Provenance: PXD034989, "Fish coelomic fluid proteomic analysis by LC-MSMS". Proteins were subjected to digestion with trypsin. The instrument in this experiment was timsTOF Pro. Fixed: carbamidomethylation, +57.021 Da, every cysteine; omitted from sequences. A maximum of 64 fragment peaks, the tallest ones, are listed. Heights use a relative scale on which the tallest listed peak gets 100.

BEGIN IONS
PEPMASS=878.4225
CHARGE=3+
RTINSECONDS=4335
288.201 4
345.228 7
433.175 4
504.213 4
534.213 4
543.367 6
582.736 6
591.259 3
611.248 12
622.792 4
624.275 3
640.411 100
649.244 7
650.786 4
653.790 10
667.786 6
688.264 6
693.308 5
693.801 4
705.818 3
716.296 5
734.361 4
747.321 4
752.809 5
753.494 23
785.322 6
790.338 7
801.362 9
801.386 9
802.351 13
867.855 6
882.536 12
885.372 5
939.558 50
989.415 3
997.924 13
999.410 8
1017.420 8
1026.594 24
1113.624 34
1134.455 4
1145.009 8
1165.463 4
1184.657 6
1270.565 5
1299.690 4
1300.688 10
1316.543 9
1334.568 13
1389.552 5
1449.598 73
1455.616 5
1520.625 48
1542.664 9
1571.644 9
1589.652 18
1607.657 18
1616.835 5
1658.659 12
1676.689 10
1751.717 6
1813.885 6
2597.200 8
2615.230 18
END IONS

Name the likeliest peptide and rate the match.
NSFSHDISEM[Oxidation]GLDASSGELPVVGIR, probability 99%

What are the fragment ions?
288.201 y2, 345.228 y3, 433.175 internal-M[Oxidation]GLD, 543.367 y5, 582.736 b10^2, 611.248 b11^2, 640.411 y6, 667.786 b12^2, 688.264 b6, 716.296 b13-H2O^2, 753.494 y7, 801.362 b7, 867.855 b17-NH3^2, 882.536 y8, 939.558 y9, 999.410 b9-H2O, 1017.420 b9, 1026.594 y10, 1113.624 y11, 1145.009 b22^2, 1184.657 y12, 1270.565 b12-CH4SO, 1299.690 y13, 1316.543 b12-H2O, 1334.568 b12, 1449.598 b13, 1520.625 b14, 1589.652 b15-H2O, 1607.657 b15, 1616.835 y16, 1676.689 b16-H2O, 1751.717 b17

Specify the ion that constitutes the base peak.
m/z 640.411 = y6; the last 6 residues (PVVGIR), charge 1+.

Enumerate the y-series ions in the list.
y2, y3, y5, y6, y7, y8, y9, y10, y11, y12, y13 and y16.

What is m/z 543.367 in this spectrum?
The ion y5 gives the peak at m/z 543.367; it corresponds to the last 5 residues (VVGIR), charge 1+.

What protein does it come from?
Protein disulfide-isomerase (A0A8C7S5D5, Oncorhynchus mykiss), residues 294 to 318 (not unique: other genes encoding it, 6).